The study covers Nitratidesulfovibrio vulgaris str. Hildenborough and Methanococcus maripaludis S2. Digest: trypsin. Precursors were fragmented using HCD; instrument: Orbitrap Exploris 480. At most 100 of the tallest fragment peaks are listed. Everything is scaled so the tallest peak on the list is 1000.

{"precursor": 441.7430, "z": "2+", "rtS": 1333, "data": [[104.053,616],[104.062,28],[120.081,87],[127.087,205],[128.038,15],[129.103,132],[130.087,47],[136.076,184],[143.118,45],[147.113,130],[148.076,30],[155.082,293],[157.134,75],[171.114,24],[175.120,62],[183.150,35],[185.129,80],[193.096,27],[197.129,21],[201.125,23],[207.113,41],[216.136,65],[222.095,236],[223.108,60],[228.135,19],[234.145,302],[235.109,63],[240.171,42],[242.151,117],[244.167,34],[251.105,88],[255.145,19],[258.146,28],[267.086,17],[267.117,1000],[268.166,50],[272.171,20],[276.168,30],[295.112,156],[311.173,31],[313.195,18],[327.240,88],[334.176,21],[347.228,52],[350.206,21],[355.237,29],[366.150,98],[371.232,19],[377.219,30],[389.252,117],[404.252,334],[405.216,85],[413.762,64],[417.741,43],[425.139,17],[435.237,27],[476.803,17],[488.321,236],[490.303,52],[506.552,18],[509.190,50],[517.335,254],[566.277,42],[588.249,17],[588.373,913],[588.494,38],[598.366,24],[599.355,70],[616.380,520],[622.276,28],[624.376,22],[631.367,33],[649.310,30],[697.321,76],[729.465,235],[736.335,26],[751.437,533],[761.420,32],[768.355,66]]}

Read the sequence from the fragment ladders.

The precursor appears at m/z 441.7430 with charge 2+; its neutral mass is 881.471 Da.

We read the y series from the C-terminus, starting from water plus a proton (19.018):
y1 147.113: +128.095 = K
y2 234.145: +87.032 = S
y3 347.228: +113.083 = L/I
y4 404.252: +57.024 = G
y5 517.335: +113.083 = L/I
y6 588.373: +71.038 = A
y7 751.437: +163.064 = Y
The whole peptide (MH+) lies 131.04 above the last y ion, matching M

b ions, from the N-terminus, starting at a proton (1.007):
b2 295.112: +294.105 = a gap (could be F + M(+15.99), or M + Y, in either order)
b3 366.150: +71.038 = A

The spectrum matches MYAIGISK, whose calculated mass is 881.468 Da. These steps cannot tell L from I.

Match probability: 99%
Ions assigned: 147.113 [y1]; 234.145 [y2]; 347.228 [y3]; 404.252 [y4]; 517.335 [y5]; 588.373 [y6]; 751.437 [y7]; 295.112 [b2]; 366.150 [b3]; 129.103 [y1-H2O]; 130.087 [y1-NH3]; 216.136 [y2-H2O]; 267.117 [a2]; 143.118 [internal IG-CO]; 157.134 [internal AI-CO]; 171.114 [internal IG]; 185.129 [internal AI]; 201.125 [internal IS]; 207.113 [internal YA-CO]; 235.109 [internal YA]; 242.151 [internal AIG]; 258.146 [internal GIS]; 355.237 [internal AIGI]; 371.232 [internal IGIS]; 405.216 [internal YAIG]; 104.053 [Imm-M]; 136.076 [Imm-Y]
Further peaks fit a co-eluting peptide: GPIQVLTR, 2+, precursor 442.27. Ions: 155.082 [b2]; 175.120 [y1]; 268.166 [b3]; 276.168 [y2]; 389.252 [y3]; 488.321 [y4]; 616.380 [y5]; 729.465 [y6]